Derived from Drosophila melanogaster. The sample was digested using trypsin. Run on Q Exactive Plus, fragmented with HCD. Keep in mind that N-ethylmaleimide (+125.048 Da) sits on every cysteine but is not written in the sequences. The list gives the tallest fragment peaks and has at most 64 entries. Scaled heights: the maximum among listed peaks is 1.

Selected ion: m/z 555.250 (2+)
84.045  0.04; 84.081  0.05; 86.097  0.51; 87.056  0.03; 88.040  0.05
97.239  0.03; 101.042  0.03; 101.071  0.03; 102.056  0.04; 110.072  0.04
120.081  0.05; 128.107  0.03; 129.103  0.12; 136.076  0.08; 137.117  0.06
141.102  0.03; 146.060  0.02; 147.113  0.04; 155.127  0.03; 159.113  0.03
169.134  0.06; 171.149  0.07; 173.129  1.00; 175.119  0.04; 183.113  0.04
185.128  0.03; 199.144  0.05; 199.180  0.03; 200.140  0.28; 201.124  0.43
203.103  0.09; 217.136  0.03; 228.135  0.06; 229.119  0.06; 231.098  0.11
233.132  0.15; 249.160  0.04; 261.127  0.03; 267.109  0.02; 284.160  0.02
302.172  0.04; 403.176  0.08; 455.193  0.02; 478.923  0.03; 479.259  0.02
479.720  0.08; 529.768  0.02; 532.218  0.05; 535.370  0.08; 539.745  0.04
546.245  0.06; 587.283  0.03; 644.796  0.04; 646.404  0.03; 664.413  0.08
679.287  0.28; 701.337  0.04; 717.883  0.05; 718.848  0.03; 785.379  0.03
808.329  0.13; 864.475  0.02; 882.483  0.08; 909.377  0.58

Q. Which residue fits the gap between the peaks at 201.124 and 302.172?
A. Between the peaks lies a gap of 101.048, matching threonine (T), for which the residue mass is 101.048.

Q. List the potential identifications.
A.
1. SITEFECR, probability 0.99

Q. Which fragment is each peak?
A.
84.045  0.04 E-H2O immonium; 84.081  0.05 unassigned; 86.097  0.51 L/I immonium; 87.056  0.03 unassigned; 88.040  0.05 unassigned
97.239  0.03 unassigned; 101.042  0.03 unassigned; 101.071  0.03 unassigned; 102.056  0.04 E immonium; 110.072  0.04 unassigned
120.081  0.05 F immonium; 128.107  0.03 unassigned; 129.103  0.12 unassigned; 136.076  0.08 unassigned; 137.117  0.06 unassigned
141.102  0.03 unassigned; 146.060  0.02 unassigned; 147.113  0.04 unassigned; 155.127  0.03 unassigned; 159.113  0.03 unassigned
169.134  0.06 unassigned; 171.149  0.07 unassigned; 173.129  1.00 a2; 175.119  0.04 y1; 183.113  0.04 b2-H2O
185.128  0.03 unassigned; 199.144  0.05 unassigned; 199.180  0.03 unassigned; 200.140  0.28 unassigned; 201.124  0.43 b2
203.103  0.09 int TE-CO; 217.136  0.03 unassigned; 228.135  0.06 unassigned; 229.119  0.06 unassigned; 231.098  0.11 int TE
233.132  0.15 unassigned; 249.160  0.04 unassigned; 261.127  0.03 unassigned; 267.109  0.02 unassigned; 284.160  0.02 b3-H2O
302.172  0.04 b3; 403.176  0.08 y2; 455.193  0.02 y6++; 478.923  0.03 unassigned; 479.259  0.02 unassigned
479.720  0.08 unassigned; 529.768  0.02 unassigned; 532.218  0.05 y3; 535.370  0.08 unassigned; 539.745  0.04 unassigned
546.245  0.06 prec-H2O++; 587.283  0.03 unassigned; 644.796  0.04 unassigned; 646.404  0.03 unassigned; 664.413  0.08 unassigned
679.287  0.28 y4; 701.337  0.04 unassigned; 717.883  0.05 unassigned; 718.848  0.03 unassigned; 785.379  0.03 unassigned
808.329  0.13 y5; 864.475  0.02 unassigned; 882.483  0.08 unassigned; 909.377  0.58 y6

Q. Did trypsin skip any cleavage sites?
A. Zero missed sites.

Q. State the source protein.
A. Serine/threonine-protein kinase polo (polo, P52304), residues 119 to 126.

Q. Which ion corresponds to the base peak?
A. m/z 173.129 is due to a2, that is, the first 2 residues (SI), charge 1+, minus CO.

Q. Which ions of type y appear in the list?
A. y1, y2, y3, y4, y5 and y6.